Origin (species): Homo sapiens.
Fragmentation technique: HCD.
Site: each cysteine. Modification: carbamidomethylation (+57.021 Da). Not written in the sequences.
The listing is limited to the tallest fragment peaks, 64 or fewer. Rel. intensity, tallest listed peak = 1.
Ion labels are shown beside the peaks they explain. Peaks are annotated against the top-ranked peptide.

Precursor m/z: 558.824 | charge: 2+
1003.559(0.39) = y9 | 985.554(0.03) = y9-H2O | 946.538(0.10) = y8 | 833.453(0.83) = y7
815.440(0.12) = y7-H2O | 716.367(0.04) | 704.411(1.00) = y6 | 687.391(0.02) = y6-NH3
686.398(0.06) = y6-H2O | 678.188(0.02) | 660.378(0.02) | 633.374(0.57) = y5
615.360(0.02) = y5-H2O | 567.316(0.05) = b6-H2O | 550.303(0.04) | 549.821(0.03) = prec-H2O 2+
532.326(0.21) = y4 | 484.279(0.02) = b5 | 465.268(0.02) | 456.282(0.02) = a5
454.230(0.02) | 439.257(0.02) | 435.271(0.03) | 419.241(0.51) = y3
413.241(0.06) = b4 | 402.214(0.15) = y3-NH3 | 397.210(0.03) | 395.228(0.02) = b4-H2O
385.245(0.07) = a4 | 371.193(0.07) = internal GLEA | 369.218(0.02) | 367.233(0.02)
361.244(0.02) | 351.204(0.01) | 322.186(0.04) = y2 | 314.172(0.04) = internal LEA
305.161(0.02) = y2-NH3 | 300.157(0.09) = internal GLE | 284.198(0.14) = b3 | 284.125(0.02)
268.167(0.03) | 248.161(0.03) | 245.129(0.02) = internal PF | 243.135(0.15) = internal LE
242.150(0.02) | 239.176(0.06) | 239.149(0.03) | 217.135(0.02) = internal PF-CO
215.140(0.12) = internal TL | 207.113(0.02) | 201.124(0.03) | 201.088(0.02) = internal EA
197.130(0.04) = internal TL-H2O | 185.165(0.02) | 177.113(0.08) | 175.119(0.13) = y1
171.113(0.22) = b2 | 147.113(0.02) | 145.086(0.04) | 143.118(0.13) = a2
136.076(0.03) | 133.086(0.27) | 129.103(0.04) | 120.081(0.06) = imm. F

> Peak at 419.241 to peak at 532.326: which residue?
Here the gap is 113.085, a match for leucine or isoleucine (L/I) with its residue mass of 113.084.

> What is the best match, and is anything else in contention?
LGLEATLPFR
How sure: very high, 99%

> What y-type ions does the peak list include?
y1, y2, y3, y4, y5, y6, y7, y8 and y9.

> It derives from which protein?
Protocadherin alpha-C2 (PCDHAC2, Q9Y5I4), residues 402 to 411.